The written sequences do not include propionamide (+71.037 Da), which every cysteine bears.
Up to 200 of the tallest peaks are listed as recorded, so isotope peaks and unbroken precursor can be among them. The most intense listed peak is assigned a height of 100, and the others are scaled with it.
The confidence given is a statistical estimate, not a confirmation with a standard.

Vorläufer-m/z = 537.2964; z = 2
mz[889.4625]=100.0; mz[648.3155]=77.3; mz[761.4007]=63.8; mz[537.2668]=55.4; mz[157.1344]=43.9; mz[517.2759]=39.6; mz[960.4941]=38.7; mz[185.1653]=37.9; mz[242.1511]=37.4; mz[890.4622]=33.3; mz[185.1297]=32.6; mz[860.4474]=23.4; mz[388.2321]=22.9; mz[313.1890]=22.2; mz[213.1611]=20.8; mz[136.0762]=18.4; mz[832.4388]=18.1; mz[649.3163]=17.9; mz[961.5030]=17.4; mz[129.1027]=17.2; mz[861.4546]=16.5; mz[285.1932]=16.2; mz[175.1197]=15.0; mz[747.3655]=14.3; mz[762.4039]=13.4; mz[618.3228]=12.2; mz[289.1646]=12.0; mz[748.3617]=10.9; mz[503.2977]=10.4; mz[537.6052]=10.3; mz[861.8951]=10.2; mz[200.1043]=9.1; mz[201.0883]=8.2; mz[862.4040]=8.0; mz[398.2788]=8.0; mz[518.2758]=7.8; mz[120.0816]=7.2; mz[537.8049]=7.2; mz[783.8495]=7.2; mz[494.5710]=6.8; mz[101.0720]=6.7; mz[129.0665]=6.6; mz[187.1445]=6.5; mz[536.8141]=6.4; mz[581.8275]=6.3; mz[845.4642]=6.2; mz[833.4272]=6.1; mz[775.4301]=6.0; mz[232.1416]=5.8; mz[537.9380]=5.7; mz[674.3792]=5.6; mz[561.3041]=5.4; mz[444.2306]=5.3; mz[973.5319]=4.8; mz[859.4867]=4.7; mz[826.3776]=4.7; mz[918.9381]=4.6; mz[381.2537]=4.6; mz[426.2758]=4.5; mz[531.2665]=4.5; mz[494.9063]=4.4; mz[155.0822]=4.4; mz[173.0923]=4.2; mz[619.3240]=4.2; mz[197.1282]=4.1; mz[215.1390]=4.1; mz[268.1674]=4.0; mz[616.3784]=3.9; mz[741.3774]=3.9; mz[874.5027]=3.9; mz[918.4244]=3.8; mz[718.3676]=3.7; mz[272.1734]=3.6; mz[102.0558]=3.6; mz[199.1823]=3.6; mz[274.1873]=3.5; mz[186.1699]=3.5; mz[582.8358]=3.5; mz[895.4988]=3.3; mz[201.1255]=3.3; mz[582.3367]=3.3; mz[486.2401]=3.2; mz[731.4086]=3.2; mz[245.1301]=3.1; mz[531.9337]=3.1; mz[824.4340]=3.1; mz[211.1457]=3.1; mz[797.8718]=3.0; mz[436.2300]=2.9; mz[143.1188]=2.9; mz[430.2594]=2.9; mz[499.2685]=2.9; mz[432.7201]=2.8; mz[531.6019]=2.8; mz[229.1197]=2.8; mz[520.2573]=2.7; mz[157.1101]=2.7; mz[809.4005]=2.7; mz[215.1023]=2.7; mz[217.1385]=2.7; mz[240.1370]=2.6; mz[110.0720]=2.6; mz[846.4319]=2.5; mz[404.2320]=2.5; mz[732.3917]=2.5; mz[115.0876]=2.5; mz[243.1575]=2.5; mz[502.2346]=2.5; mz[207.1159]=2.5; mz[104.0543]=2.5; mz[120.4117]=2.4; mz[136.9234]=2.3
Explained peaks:
175.12,y1
232.14,y2
289.16,y3
388.23,y4
517.28,y5
648.32,y6
761.40,y7
832.44,y8
889.46,y9
960.49,y10
185.13,b2
242.15,b3
313.19,b4
426.28,b5
157.11,y1-H2O
499.27,y5-H2O
436.23,y9-H2O 2+
824.43,b9-H2O
157.13,a2
285.19,a4
398.28,a5
101.07,internal AG-CO
129.07,internal AG
200.10,internal AGA
201.13,internal EV-CO
229.12,internal EV
102.06,imm E
104.05,imm M
518.28,y5 isotope
649.32,y6 isotope
762.40,y7 isotope
890.46,y9 isotope
961.50,y10 isotope
Best candidate: LAGALMEVGGR 99%
Monoisotopic mass: 1072.5699 Da
Bonds covered: 10 of 10
Protein: Polysaccharide pyruvyl transferase CsaB (SAMN02745219_02175, A0A1M6I1L0)
Stretches of unproven order: none

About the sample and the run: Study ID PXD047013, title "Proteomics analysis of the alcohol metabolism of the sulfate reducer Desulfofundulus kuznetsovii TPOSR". Organism: Desulfofundulus sp. TPOSR. Recorded for this sample: strain: TPOSR (DSM 110707); genome: GCF_011393055.1; material: cells; treatment: lactate (20 mM) as electron donor; time: mid-exponential phase. Digestion protease: trypsin. For these measurements the instrument was Orbitrap Exploris 480 and fragmentation was done by HCD.